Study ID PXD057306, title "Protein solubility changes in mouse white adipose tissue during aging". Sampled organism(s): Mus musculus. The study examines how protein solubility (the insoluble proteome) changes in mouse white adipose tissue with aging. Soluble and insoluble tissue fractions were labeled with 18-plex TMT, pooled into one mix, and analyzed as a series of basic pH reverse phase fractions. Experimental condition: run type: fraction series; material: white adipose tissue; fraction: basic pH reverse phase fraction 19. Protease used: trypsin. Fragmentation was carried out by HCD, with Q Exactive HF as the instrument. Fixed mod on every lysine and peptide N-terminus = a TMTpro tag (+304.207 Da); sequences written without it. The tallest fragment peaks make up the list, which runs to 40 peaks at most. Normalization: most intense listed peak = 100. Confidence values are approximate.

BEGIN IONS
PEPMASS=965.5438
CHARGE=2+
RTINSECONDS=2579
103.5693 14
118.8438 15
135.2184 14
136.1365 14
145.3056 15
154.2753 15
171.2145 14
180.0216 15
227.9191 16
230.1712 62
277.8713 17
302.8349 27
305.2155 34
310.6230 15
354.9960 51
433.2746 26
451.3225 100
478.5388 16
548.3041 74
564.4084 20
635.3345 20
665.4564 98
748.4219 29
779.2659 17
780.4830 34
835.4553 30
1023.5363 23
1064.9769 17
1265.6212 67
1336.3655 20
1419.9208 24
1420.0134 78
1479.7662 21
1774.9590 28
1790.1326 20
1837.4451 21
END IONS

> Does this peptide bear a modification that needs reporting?
None.

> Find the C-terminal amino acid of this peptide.
Lysine, symbol K.

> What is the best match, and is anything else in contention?
QDSLSSEVDTLK (0.99)

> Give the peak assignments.
305.2155 is cleaved tag; 433.2746 is b1+; 451.3225 is y1+; 548.3041 is b2+; 564.4084 is y2+; 635.3345 is b3+; 665.4564 is y3+; 748.4219 is b4+; 780.4830 is y4+; 835.4553 is b5+; 1265.6212 is b9+; 1479.7662 is b11+

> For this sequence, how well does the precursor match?
Calculation gives m/z 965.5349, hence an error of +9.3 ppm.

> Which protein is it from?
Golgin subfamily A member 3 (Golga3, P55937), residues 459 to 470.